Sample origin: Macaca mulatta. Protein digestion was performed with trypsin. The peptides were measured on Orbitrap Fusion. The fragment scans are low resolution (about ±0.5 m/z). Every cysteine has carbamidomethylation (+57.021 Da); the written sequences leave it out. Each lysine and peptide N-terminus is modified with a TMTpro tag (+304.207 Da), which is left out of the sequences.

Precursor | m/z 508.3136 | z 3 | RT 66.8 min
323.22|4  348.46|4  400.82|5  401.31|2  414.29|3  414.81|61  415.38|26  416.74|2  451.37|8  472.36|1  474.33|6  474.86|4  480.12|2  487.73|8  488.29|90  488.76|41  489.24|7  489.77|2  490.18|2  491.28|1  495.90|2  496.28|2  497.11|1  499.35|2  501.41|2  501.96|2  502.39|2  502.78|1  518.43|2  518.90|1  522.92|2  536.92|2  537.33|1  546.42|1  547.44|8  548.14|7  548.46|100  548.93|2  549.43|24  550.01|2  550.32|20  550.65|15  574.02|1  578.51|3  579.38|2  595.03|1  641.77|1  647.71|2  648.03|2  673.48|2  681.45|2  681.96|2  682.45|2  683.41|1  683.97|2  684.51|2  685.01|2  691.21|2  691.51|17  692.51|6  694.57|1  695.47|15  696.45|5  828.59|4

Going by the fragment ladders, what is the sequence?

For precursor m/z 508.3136 and charge 3+: neutral mass 1521.919 Da.

The y series goes from the C-terminus, and its starting value is water plus a proton (19.018):
y1 451.37: +432.35 = K(+304.21)
y2 548.46: +97.09 = P
y3 695.47: +147.01 = F
End of the y ladder to MH+: 827.46 = a stretch that the mass alone does not identify

With a proton (1.007) as the starting point, the b ladder from the N-terminus reads:
b(n) 578.51: +577.50 = possibly C(+57.02) + L/I, or S + W, after taking off the terminal +304.21 (order not shown)
b(n) 691.51: +113.00 = L/I
b(n) 828.59: +137.08 = H
Gap from the last b ion to MH+ - H2O: 676.33 = a stretch that the mass alone does not identify

These steps get as far as <577.50>LHFPK, leaving the gaps open. Each L may be isoleucine.

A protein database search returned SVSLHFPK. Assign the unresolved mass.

577.50 = (+304.21)-SVS (calculated 577.340)
Its calculated mass is 1521.916 Da, and the precursor gives 1521.919.

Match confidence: 0.98
Identified fragments: y1 (451.37), y2 (548.46), y3 (695.47), y4++ (416.74), b3 (578.51), b4 (691.51), b5 (828.59), b5++ (414.81), b6++ (488.29), b4 isotope (692.51), y3 isotope (696.45)